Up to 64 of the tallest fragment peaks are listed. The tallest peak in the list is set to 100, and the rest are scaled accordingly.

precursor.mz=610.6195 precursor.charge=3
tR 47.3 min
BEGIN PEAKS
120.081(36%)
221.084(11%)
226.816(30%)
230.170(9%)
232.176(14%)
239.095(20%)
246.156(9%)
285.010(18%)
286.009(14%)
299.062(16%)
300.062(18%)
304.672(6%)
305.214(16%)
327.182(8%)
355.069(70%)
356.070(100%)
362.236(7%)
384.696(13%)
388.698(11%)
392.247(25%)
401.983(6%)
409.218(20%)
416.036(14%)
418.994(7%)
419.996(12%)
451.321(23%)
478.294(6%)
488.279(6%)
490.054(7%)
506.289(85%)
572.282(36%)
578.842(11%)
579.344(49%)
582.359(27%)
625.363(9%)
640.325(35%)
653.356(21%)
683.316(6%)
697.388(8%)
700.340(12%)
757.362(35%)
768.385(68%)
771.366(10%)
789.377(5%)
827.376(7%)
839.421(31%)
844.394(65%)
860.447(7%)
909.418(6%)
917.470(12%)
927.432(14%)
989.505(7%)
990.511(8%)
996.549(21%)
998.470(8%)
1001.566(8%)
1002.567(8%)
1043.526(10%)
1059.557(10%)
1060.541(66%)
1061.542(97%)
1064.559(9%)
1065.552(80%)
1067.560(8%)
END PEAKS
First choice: [TMTpro]-SNFDAM[Oxidation]SGQYYAR (prob. 99%)
Monoisotopic mass: 1828.8375 Da
Bond coverage: 11 of 12
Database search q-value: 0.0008
Measured neutral mass: 1828.837 Da
Stretches of unproven order: A12-R13
Annotation: y2 = 246.156, y3 = 409.218, y4 = 572.282, y5 = 700.340, y6 = 757.362, y7 = 844.394, b1 = 392.247, b2 = 506.289, b3 = 653.356, b4 = 768.385, b5 = 839.421, y5-NH3 = 683.316, y8-CH4SO = 927.432, y9-CH4SO = 998.470, b2-H2O = 488.279, a2 = 478.294, a3 = 625.363, Imm-F = 120.081, intact tag = 305.214

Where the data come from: The proteins were cleaved with trypsin. Run on Orbitrap Fusion Lumos.